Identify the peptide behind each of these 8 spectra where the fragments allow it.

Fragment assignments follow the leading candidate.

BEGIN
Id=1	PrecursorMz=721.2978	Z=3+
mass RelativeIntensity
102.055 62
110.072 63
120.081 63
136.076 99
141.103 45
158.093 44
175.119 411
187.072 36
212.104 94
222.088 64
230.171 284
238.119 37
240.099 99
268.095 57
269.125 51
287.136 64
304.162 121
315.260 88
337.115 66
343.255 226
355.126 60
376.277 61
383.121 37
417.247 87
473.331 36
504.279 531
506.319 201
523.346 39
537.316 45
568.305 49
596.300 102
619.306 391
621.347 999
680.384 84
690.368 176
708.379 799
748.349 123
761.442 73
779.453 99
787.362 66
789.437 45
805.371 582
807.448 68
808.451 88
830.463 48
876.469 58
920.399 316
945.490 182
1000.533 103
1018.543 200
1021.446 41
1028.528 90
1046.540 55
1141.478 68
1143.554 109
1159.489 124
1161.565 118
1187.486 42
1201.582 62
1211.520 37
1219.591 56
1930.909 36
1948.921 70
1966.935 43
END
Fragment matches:
* 175.119 = y1
* 304.162 = y2
* 417.247 = y3
* 504.279 = y4
* 619.306 = y5
* 748.349 = y6
* 805.371 = y7
* 920.399 = y8
* 1021.446 = y9
* 343.255 = b1
* 506.319 = b2
* 621.347 = b3
* 708.379 = b4
* 807.448 = b5
* 158.093 = y1-NH3
* 287.136 = y2-NH3
* 787.362 = y7-H2O
* 690.368 = b4-H2O
* 789.437 = b5-H2O
* 876.469 = b6-H3PO4
* 315.260 = a1
* 680.384 = a4
* 779.453 = a5
* 187.072 = internal GE
* 102.055 = immonium E
* 136.076 = immonium Y
* 230.171 = whole tag
Suggested sequence: [TMT6plex]-LYDSVS[Phospho]S[Phospho]TDGEDSLER (prob. 0.95)
Mods: a TMT 6/10/11-plex tag on the N-terminus, phosphorylation on S6 and phosphorylation on S7; Formula: C80[13C]4H135N20[15N]O41P2; Explained intensity: 70%

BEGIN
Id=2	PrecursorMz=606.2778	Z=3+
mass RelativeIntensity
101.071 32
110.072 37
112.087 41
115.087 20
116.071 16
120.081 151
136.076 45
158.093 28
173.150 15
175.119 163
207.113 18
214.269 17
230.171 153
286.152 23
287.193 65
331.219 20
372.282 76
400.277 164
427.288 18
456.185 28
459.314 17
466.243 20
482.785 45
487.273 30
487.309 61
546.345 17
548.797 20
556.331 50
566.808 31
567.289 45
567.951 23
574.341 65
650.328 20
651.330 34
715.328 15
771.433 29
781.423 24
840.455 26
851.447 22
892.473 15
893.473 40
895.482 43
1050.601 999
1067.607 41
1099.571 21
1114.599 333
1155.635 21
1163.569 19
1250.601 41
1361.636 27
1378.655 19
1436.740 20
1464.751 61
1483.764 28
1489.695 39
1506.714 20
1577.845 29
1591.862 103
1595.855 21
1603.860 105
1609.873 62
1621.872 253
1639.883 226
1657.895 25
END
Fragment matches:
* 175.119 = y1
* 466.243 = y3
* 567.289 = y4
* 781.423 = y6
* 331.219 = b1
* 158.093 = y1-NH3
* 286.152 = y2-NH3
* 487.273 = b3-H3PO4
* 771.433 = b5-H3PO4
* 101.071 = immonium Q
* 112.087 = immonium R-NH3
* 136.076 = immonium Y
* 230.171 = whole tag
Suggested sequence: [TMT6plex]-TS[Phospho]SQRS[Phospho]TLTYQR (prob. 0.50) / [TMT6plex]-TSS[Phospho]QRS[Phospho]TLTYQR (prob. 0.35)
Too few site-determining ions to place the modification firmly.

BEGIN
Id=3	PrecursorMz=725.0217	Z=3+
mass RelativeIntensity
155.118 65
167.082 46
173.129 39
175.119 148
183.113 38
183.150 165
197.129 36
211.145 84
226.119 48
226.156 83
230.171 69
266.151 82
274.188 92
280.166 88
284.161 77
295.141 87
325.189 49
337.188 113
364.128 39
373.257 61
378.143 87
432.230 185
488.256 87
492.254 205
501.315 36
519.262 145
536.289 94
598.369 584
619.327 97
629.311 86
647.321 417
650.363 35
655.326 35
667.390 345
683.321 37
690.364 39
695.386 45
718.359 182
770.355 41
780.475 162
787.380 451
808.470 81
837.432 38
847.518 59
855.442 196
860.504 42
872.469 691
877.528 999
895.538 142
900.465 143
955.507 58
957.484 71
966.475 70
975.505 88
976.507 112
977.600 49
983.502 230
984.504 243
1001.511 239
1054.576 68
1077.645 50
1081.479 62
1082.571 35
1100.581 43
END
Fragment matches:
* 175.119 = y1
* 274.188 = y2
* 373.257 = y3
* 501.315 = y4
* 598.369 = y5
* 975.505 = y8
* 488.256 = y8++
* 432.230 = b2
* 519.262 = b3
* 647.321 = b4
* 718.359 = b5
* 667.390 = y6-H3PO4
* 780.475 = y7-H3PO4
* 877.528 = y8-H3PO4
* 1077.645 = y10-H3PO4
* 629.311 = b4-H2O
* 787.380 = b6-H3PO4
* 900.465 = b7-H3PO4
* 1001.511 = b8-H3PO4
* 1081.479 = b8-H2O
* 1100.581 = b9-H3PO4
* 619.327 = a4
* 690.364 = a5
* 183.150 = internal PL-CO
* 197.129 = internal VP
* 211.145 = internal PL
* 226.119 = internal PQ
* 325.189 = internal PQV
* 378.143 = internal PLS[Phospho]
* 230.171 = whole tag
Suggested sequence: [TMT6plex]-SDSQAS[Phospho]LTVPLS[Phospho]PQVVR (prob. 0.99)
Mods: a TMT 6/10/11-plex tag on the N-terminus, phosphorylation on S6 and phosphorylation on S12; Formula: C84[13C]4H152N23[15N]O35P2; Explained intensity: 61%

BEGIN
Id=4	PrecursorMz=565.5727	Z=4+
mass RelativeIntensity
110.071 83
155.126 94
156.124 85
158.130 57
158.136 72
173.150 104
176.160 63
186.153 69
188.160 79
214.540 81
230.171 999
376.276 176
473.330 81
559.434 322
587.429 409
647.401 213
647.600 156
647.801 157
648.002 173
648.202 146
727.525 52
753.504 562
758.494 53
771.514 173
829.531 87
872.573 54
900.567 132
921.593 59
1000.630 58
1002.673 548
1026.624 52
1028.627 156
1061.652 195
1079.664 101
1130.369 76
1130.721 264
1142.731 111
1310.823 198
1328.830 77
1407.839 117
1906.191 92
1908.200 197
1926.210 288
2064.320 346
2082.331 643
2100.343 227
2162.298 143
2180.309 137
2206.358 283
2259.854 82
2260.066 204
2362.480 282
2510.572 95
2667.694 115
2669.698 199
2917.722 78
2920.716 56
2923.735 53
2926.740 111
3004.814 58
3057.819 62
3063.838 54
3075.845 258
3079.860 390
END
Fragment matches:
* 376.276 = y1
* 1002.673 = y5
* 587.429 = b1
* 1142.731 = y7-H3PO4
* 1310.823 = y9-H3PO4
* 753.504 = b3-H3PO4
* 921.593 = b5-H3PO4
* 559.434 = a1
* 230.171 = whole tag
Suggested sequence: [TMT6plex]-K[TMT6plex]PS[Phospho]PAAS[Phospho]PATK[TMT6plex]K[TMT6plex] (prob. 0.90)
Mods: a TMT 6/10/11-plex tag on the N-terminus, a TMT 6/10/11-plex tag on K1, phosphorylation on S3, phosphorylation on S7, a TMT 6/10/11-plex tag on K11 and a TMT 6/10/11-plex tag on K12; Formula: C84[13C]16H173N19[15N]4O30P2; Explained intensity: 30%

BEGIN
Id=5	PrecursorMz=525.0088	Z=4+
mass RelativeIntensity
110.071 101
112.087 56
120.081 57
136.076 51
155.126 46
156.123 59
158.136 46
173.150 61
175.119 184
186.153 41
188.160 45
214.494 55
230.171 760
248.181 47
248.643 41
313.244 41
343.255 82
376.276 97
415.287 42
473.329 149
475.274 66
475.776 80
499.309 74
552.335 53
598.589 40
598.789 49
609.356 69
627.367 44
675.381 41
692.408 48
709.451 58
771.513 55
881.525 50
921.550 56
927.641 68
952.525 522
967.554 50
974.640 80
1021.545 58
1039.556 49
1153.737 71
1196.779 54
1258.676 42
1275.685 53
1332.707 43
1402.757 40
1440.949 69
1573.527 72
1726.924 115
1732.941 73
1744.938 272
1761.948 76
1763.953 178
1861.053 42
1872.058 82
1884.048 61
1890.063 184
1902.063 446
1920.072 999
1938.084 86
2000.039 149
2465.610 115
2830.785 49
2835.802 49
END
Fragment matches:
* 175.119 = y1
* 692.408 = y3
* 952.525 = y5
* 343.255 = b1
* 675.381 = y3-NH3
* 1021.545 = y6-H3PO4
* 1402.757 = y10-H3PO4
* 499.309 = b3-H3PO4
* 627.367 = b5-H3PO4
* 112.087 = immonium R-NH3
* 136.076 = immonium Y
* 230.171 = whole tag
Suggested sequence: [TMT6plex]-LSS[Phospho]AGPRS[Phospho]PYC[Carbamidomethyl]K[TMT6plex]R (prob. 0.60) / [TMT6plex]-LS[Phospho]SAGPRS[Phospho]PYC[Carbamidomethyl]K[TMT6plex]R (prob. 0.40)
Too few site-determining ions to place the modification firmly.

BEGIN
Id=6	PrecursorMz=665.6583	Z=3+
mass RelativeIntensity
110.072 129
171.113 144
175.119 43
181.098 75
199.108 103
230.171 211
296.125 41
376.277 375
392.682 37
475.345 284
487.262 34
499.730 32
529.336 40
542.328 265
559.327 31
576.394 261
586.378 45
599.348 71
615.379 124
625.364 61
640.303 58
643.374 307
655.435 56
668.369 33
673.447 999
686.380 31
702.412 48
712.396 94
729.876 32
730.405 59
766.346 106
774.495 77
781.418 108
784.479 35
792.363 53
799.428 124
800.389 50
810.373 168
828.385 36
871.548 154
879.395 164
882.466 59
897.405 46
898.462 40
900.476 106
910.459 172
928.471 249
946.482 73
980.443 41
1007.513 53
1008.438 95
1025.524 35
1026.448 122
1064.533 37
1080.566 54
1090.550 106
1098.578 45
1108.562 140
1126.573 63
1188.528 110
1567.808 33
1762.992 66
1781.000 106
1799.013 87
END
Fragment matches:
* 376.277 = y1
* 475.345 = y2
* 576.394 = y3
* 673.447 = y4
* 774.495 = y5
* 871.548 = y6
* 640.303 = b3
* 828.385 = b5
* 655.435 = y4-H2O
* 542.328 = b3-H3PO4
* 643.374 = b4-H3PO4
* 730.405 = b5-H3PO4
* 810.373 = b5-H2O
* 897.405 = b6-H3PO4
* 1026.448 = b7-H3PO4
* 800.389 = a5
* 171.113 = internal PT-CO
* 181.098 = internal PT-H2O
* 199.108 = internal PT
* 230.171 = whole tag
Suggested sequence: [TMT6plex]-RSS[Phospho]TSS[Phospho]EPTPTVK[TMT6plex] (prob. 0.55) / [TMT6plex]-RS[Phospho]STSS[Phospho]EPTPTVK[TMT6plex] (prob. 0.40)
Too few site-determining ions to place the modification firmly.

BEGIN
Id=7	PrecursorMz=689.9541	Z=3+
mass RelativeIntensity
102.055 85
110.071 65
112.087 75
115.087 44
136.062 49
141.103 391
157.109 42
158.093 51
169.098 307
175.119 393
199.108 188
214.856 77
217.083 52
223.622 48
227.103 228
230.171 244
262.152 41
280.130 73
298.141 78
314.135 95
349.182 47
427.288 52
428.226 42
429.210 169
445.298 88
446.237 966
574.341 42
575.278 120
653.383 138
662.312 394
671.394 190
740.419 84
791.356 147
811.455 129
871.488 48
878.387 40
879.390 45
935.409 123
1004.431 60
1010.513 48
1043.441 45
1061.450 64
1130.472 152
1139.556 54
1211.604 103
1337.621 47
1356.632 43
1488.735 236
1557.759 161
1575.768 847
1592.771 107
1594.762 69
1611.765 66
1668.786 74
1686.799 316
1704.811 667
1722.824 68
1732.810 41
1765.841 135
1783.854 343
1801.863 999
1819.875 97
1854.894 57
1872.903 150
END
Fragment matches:
* 175.119 = y1
* 262.152 = y2
* 446.237 = b2
* 157.109 = y1-H2O
* 158.093 = y1-NH3
* 428.226 = b2-H2O
* 102.055 = immonium E
* 112.087 = immonium R-NH3
* 230.171 = whole tag
Suggested sequence: [TMT6plex]-SENDAS[Phospho]S[Phospho]ENEQLLSR (prob. 0.45)

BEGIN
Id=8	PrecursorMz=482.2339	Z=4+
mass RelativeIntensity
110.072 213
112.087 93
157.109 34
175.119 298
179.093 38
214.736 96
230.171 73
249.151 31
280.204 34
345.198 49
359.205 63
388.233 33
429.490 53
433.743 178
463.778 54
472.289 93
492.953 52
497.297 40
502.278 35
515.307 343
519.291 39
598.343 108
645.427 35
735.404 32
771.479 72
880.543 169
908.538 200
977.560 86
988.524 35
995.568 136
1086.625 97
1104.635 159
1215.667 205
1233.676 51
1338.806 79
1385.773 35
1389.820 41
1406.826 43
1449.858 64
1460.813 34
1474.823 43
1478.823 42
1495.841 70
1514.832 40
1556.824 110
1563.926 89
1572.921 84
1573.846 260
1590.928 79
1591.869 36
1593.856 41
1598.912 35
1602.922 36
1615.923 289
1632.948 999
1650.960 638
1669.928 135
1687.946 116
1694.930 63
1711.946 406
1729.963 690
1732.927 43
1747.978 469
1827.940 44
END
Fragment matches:
* 175.119 = y1
* 515.307 = y4
* 345.198 = b1
* 463.778 = b4++
* 157.109 = y1-H2O
* 497.297 = y4-H2O
* 249.151 = y4-H2O++
* 598.343 = y5-H3PO4
* 735.404 = y6-H3PO4
* 771.479 = b3-H2O
* 908.538 = b4-H2O
* 995.568 = b5-H3PO4
* 110.072 = immonium H
* 112.087 = immonium R-NH3
* 230.171 = whole tag
Suggested sequence: [TMT6plex]-DK[TMT6plex]SHS[Phospho]HT[Phospho]PSRR (prob. 0.45) / [TMT6plex]-DK[TMT6plex]SHS[Phospho]HTPS[Phospho]RR (prob. 0.35) / [TMT6plex]-DK[TMT6plex]S[Phospho]HSHT[Phospho]PSRR (prob. 0.10) / [TMT6plex]-DK[TMT6plex]S[Phospho]HSHTPS[Phospho]RR (prob. 0.05)
Too few site-determining ions to place the modification firmly.

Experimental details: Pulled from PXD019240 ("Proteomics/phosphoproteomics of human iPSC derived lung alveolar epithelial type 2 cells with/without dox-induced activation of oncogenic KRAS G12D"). The sample was sourced from Homo sapiens. Digestion enzyme: trypsin. Acquisition instrument: Q Exactive HF-X. Fragment peaks have been charge-reduced to 1+ wherever their charge could be determined.